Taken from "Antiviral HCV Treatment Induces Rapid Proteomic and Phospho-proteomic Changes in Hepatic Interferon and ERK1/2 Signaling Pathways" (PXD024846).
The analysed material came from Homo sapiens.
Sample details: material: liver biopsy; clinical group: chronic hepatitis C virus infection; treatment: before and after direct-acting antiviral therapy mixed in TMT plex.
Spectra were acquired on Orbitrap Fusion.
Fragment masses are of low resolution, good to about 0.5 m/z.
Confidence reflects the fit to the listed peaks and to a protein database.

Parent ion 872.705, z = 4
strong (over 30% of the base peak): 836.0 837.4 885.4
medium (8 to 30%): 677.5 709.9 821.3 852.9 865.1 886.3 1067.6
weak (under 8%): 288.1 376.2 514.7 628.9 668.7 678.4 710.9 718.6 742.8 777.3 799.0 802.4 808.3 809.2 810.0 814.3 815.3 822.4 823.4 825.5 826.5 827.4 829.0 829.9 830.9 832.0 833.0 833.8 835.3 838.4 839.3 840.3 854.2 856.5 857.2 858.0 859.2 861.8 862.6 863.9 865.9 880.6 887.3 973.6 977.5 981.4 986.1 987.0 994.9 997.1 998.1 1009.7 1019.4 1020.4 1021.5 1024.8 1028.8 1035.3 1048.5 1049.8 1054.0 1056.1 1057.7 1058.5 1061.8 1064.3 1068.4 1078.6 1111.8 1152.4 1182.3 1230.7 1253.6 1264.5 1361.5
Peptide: [+229.1629]-VLTLSERPLDFLDLERPPTT[+79.9663]PQNEEIR
Confidence in the match: highly likely, 95%
Alternatives: [+229.1629]-VLTLSERPLDFLDLERPPT[+79.9663]TPQNEEIR (less likely, 5%)
The peaks do not settle the modification site.
Chemical formula: C148[13C]4H249N39[15N]O51P
Explained intensity: 49%
From protein: Mitochondrial fission factor (MFF, Q9GZY8)
Protein positions: 119-145
Ion assignments (first sequence): b20-H3PO4^3+ at 836.0, y7 at 885.4, b10^2+ at 677.5, b13^2+ at 865.1, b25^3+ at 1067.6, y7 isotope at 886.3, b16^3+ at 709.9, y17-H3PO4^2+ at 1019.4, b7^2+ at 514.7, b16^2+ at 1064.3, b20-H3PO4^2+ at 1253.6, y14^2+ at 880.6